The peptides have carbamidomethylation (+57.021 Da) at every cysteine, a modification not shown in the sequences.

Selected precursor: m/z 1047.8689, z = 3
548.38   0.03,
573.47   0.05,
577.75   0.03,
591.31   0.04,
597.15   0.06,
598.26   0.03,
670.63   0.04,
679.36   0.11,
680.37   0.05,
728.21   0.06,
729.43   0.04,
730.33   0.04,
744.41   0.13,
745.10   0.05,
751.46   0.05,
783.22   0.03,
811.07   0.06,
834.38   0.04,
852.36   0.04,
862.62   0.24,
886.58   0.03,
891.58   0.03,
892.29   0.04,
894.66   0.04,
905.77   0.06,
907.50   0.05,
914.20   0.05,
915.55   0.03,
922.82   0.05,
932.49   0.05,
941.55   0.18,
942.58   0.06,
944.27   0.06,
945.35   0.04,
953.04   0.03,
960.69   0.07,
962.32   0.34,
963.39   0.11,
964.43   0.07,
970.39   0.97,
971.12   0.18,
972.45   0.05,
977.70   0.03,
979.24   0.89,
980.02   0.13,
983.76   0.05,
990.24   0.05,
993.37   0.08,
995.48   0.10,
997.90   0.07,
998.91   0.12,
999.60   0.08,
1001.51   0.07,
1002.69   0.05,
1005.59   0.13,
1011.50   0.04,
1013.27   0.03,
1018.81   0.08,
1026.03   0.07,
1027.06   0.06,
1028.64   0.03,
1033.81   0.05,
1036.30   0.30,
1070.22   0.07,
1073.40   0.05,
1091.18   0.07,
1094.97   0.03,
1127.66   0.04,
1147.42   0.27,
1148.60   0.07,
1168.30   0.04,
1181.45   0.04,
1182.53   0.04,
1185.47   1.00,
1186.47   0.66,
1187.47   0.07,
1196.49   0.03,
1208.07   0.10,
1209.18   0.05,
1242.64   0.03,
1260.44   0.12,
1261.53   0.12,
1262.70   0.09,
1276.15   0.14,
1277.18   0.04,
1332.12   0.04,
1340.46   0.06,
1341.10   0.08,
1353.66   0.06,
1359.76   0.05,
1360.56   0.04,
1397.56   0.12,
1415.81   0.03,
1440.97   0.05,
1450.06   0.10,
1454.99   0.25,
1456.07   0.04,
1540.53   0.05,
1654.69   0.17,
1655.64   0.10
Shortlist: {"SRGFGFVTFADPASVDKVLGQPHHELDSK": "confident, 99%"}
Modifications: none; Calculated mass: 3140.5679 Da; Mass error: +5.4 ppm; Explained intensity: 50%; Backbone bonds with an ion: 14 of 28; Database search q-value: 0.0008; Protein's organism: Homo sapiens; Observed mass: 3140.585 Da
Peak annotations:
728.21 → y6
744.41 → y13++
852.36 → b8
941.55 → b18++
962.32 → y8
963.39 → y8 M+1
979.24 → y18++
997.90 → b19++
1018.81 → y28+++
1036.30 → y19++
1073.40 → y9-NH3
1147.42 → y10
1148.60 → y10 M+1
1185.47 → b11
1186.47 → b11 M+1
1208.07 → b23++
1260.44 → y11
1276.15 → b24++
1353.66 → b13
1397.56 → b26++
1450.06 → y27++
1454.99 → b27++
1654.69 → b16
1655.64 → b16 M+1

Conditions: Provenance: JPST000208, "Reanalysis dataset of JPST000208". Biological source: Homo sapiens. Conditions of this sample: material: cultured cells; health: colorectal cancer; mixed cell lines: SW480 (non-metastatic) and SW620 (metastatic). The protease here was trypsin. Instrument = LTQ Orbitrap Velos. The fragment scans are low resolution (about ±0.5 m/z).